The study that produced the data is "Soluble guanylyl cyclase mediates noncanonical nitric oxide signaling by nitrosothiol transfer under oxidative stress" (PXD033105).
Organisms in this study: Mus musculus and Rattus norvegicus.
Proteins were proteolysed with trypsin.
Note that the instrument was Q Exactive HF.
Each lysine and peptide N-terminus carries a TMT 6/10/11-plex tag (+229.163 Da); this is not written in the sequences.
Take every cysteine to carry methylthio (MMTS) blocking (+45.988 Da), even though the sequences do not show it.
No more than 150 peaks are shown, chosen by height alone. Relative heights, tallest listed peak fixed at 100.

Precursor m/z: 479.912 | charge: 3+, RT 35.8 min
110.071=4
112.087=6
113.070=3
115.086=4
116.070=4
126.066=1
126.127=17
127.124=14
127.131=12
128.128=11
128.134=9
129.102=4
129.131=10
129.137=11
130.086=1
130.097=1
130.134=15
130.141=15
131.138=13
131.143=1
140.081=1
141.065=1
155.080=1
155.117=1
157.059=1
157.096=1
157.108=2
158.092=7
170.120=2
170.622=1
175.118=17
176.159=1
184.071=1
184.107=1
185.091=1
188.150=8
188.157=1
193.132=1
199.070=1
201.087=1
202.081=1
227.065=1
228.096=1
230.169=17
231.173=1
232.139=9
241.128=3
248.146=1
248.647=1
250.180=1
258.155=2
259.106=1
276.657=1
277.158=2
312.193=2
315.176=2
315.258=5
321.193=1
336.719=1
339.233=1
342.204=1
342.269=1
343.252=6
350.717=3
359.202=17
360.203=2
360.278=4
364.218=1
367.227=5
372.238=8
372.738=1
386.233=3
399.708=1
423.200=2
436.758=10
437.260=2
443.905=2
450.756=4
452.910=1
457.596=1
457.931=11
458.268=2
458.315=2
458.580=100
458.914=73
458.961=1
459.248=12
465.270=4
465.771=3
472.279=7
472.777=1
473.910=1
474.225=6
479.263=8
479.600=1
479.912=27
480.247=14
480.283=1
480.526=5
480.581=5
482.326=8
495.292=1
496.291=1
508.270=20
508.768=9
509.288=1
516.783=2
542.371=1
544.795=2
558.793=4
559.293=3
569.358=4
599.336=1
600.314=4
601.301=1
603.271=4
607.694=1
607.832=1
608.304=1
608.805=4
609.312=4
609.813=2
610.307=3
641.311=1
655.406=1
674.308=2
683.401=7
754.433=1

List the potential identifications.
IRSNAEDTM[Oxidation]R
Est. probability: 99%

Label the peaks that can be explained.
112.087 Imm-R-NH3; 126.127 reporter; 127.124 reporter; 127.131 reporter; 128.128 reporter; 128.134 reporter; 129.131 reporter; 129.137 reporter; 130.134 reporter; 130.141 reporter; 131.138 reporter; 131.143 reporter; 157.108 y1-H2O; 158.092 y1-NH3; 175.118 y1; 230.169 intact tag; 231.173 intact tag iso1; 250.180 b2(2+); 258.155 y2-CH4SO; 315.258 a1; 342.204 b4-NH3(2+); 343.252 b1; 350.717 b4(2+); 359.202 y3-CH4SO; 360.203 y3-CH4SO iso1; 386.233 b5(2+); 423.200 y3; 450.756 b6(2+); 458.580 precursor-CH4SO(3+); 458.914 precursor-CH4SO(3+) iso1; 459.248 precursor-CH4SO(3+) iso2; 473.910 precursor-H2O(3+); 474.225 y4-CH4SO; 479.912 precursor(3+); 480.247 precursor(3+) iso1; 480.581 precursor(3+) iso2; 482.326 b2-NH3; 508.270 b7(2+); 508.768 b7(2+) iso1; 558.793 b8(2+); 559.293 b8(2+) iso1; 569.358 b3-NH3; 603.271 y5-CH4SO; 674.308 y6-CH4SO; 683.401 b4-NH3; 754.433 b5-NH3

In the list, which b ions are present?
b1, b2, b4, b5, b6, b7 and b8.

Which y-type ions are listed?
y1 and y3.